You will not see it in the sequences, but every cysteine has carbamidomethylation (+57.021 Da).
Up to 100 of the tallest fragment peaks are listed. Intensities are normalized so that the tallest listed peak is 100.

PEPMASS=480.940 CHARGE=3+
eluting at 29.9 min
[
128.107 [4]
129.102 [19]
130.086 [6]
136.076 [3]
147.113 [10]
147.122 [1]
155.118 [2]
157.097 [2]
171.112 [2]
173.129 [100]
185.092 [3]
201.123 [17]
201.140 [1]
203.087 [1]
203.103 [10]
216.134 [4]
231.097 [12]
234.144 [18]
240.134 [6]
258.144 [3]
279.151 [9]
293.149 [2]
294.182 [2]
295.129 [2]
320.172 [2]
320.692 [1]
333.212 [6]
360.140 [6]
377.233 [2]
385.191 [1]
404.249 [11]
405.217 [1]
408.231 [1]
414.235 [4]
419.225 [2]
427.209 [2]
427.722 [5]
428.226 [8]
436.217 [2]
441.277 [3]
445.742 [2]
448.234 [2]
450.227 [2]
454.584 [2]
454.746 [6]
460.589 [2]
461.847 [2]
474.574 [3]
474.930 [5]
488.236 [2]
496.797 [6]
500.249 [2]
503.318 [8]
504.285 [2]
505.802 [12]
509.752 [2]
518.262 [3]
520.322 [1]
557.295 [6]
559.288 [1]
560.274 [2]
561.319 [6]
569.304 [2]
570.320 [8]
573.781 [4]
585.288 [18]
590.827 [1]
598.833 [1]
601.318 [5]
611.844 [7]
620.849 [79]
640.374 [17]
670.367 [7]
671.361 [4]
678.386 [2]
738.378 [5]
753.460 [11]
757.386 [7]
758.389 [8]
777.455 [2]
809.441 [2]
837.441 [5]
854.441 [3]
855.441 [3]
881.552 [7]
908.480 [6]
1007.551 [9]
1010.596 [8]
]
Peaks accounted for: 129.102 [y1-H2O] | 130.086 [y1-NH3] | 147.113 [y1] | 171.112 [int(VA)] | 173.129 [a2] | 201.123 [b2] | 203.103 [int(TE-CO)] | 216.134 [y2-H2O] | 231.097 [int(TE)] | 234.144 [y2] | 240.134 [int(EK-H2O)] | 258.144 [int(EK)] | 320.692 [y6++] | 333.212 [y3] | 360.140 [int(TEE)] | 377.233 [y7++] | 404.249 [y4] | 414.235 [y11+++] | 441.277 [y8++] | 474.930 [parent-H2O+++] | 488.236 [int(TEEK)] | 496.797 [y9-H2O++] | 503.318 [y5] | 505.802 [y9++] | 561.319 [y10-H2O++] | 570.320 [y10++] | 611.844 [y11-H2O++] | 620.849 [y11++] | 640.374 [y6] | 753.460 [y7] | 881.552 [y8] | 1010.596 [y9]
Peptide call: TVTEEKIHVAVSK (0.99)
Calculated mass: 1439.7984 Da
Explained intensity: 68%
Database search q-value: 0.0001
Source protein: Titin (Ttn, A2ASS6)
Location: 10154-10166

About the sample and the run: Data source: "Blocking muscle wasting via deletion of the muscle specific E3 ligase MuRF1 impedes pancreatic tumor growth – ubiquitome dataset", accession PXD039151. The specimen is from Mus musculus. The sample: material: tibialis anterior muscle (pooled); extract: diGly (K-ε-GG) ubiquitin remnant peptide enrichment. The digest was prepared with trypsin. Precursors were fragmented using HCD; instrument: Orbitrap Fusion Lumos.